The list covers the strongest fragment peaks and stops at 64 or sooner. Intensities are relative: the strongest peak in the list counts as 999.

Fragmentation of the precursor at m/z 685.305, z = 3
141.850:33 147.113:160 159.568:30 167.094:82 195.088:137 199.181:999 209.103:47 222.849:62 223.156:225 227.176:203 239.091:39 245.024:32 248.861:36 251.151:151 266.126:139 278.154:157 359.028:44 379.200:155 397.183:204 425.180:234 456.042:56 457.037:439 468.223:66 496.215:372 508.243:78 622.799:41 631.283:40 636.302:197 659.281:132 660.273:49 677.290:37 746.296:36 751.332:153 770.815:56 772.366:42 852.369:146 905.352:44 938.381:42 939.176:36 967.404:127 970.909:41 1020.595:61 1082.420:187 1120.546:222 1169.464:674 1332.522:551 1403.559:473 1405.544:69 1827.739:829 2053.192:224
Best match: LITEGHAYSDDTDQETMK
How sure: confident, 99%
Modifications: none | Formula: C85H132N22O35S | Theoretical neutral mass: 2052.8946 Da | Explained intensity: 68% | Backbone bonds with an ion: 15 of 17 | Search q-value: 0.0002 | Residues the ladder does not order: T3-G5
Assignments:
  147.11 y1
  167.09 internal GH-CO
  195.09 internal GH
  199.18 a2
  209.10 internal HA
  227.18 b2
  266.13 internal GHA
  278.15 y2
  379.20 y3
  425.18 internal TEGH
  508.24 y4
  636.30 y5
  751.33 y6
  770.82 y13++
  852.37 y7
  905.35 y16-H2O++
  967.40 y8
  970.91 y17++
  1082.42 y9
  1169.46 y10
  1332.52 y11
  1403.56 y12
  1827.74 y16

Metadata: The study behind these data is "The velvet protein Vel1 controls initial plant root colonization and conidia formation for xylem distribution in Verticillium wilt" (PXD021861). organism=Verticillium dahliae JR2. Experimental condition: strain: JR2; material: mycelium; medium: potato dextrose medium; time: 72 h growth; extract: GFP-Trap affinity pull-down. The protease here was trypsin. What were the spectra measured on? Q Exactive HF. Peaks come from MaxQuant's processed lists, in which most multiply charged fragments are given as 1+.